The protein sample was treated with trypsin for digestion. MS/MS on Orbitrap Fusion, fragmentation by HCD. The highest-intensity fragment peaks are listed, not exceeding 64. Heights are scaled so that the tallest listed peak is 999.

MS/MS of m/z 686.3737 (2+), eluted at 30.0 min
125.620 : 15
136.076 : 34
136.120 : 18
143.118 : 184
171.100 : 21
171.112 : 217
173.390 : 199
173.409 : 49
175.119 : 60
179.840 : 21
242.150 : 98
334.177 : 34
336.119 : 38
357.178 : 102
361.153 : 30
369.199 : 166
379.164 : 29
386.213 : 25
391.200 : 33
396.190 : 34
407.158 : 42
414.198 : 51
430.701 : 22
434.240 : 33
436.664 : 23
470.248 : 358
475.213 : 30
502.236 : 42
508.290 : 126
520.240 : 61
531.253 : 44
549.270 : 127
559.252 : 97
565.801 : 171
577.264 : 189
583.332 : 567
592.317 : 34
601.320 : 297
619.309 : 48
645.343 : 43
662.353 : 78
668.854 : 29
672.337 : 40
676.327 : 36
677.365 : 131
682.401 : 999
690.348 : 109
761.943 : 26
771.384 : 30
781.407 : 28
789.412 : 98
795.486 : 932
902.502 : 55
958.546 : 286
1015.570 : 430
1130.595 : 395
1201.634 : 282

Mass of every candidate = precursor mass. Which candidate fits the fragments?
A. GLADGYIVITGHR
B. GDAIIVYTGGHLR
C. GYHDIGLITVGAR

Answer: A, GLADGYIVITGHR. b and y ion matches: 21 for A, 5 for B and 1 for C.

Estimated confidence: 0.99
Fragment ions: Y immonium 136.076; a2 143.118; b2 171.112; y1 175.119; b3 242.150; internal GYI 334.177; internal DGY 336.119; b4 357.178; y3 369.199; b5-H2O 396.190; internal ADGY 407.158; b5 414.198; y4 470.248; y9++ 508.290; a6 549.270; b6-H2O 559.252; y10++ 565.801; b6 577.264; y5 583.332; y11-H2O++ 592.317; y11++ 601.320; a7 662.353; b7-H2O 672.337; prec-H2O++ 677.365; y6 682.401; b7 690.348; b8 789.412; y7 795.486; b9 902.502; y8 958.546; y9 1015.570; y10 1130.595; y11 1201.634